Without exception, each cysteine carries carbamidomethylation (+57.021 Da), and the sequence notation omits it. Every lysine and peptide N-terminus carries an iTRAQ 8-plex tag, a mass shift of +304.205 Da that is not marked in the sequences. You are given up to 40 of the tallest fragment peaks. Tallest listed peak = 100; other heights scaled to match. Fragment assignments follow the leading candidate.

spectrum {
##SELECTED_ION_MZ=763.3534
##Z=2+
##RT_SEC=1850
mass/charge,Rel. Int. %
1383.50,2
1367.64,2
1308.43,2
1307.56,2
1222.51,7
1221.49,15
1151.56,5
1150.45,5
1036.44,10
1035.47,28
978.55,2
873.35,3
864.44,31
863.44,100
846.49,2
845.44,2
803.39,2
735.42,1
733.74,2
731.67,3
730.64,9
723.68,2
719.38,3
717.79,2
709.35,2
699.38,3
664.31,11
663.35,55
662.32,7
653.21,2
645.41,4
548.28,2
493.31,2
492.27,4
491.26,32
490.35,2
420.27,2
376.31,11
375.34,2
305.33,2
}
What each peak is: 653.21 is y(5)+, 863.44 is y(7)+, 1035.47 is y(9)+, 1150.45 is y(10)+, 376.31 is b(1)+, 491.26 is b(2)+, 548.28 is b(3)+, 663.35 is b(4)+, 873.35 is b(6)+, 645.41 is b(4)-H2O+, 492.27 is b(2)+ isotope, 664.31 is b(4)+ isotope, 864.44 is y(7)+ isotope, 1036.44 is y(9)+ isotope, 1151.56 is y(10)+ isotope
Candidate peptides:
1) ADGDPLCSACR (prob. 0.99)
Formula: C53[13C]7H100N19[15N]O22S2
Calculated monoisotopic mass: 1524.6968 Da
Precursor mass error: -3.0 ppm
Matched intensity: 79%
Backbone bonds with an ion: 5 of 10
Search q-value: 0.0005
Source protein: E3 ubiquitin-protein ligase RNF187 (Rnf187, D3Z8N2)
Location: 99-109
Order taken from the database: P5-L6, C7-R11

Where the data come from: Sample origin: Rattus rattus. Sample details: material: INS-1E insulinoma cells; strain: INS-1E. The peptides result from digestion with trypsin. How were the spectra acquired? On LTQ Orbitrap Velos, using CID. Fragments were measured at unit resolution, so match them within 0.5 m/z.